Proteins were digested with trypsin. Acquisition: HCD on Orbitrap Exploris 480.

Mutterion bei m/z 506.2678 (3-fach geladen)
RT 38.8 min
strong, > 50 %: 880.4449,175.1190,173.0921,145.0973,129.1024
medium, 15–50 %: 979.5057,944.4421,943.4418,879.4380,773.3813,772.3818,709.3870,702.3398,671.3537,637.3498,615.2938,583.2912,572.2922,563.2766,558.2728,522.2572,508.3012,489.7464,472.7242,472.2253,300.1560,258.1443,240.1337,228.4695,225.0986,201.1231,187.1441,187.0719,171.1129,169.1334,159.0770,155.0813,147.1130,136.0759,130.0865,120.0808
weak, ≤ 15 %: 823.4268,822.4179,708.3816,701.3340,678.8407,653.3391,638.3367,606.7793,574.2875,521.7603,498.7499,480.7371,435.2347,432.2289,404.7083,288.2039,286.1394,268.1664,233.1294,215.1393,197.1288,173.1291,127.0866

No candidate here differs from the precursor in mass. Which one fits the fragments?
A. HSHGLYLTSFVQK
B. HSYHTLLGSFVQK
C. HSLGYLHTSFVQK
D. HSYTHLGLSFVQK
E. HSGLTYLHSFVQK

C = HSLGYLHTSFVQK. The matched b and y ions number 6 for A, 4 for B, 8 for C, 4 for D and 4 for E.

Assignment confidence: 0.99
Explained peaks:
y1-H2O+: 129.1024
Imm-F: 120.0808
Imm-Y: 136.0759
b9-H2O++: 489.7464
y1+: 147.1130
b10++: 572.2922
y1-NH3+: 130.0865
b2+: 225.0986
y6+: 709.3870
y2-NH3+: 258.1443
b5+: 558.2728
b6+: 671.3537
b10-H2O++: 563.2766
y11-NH3++: 638.3367
b9++: 498.7499
b6-H2O+: 653.3391
b7++: 404.7083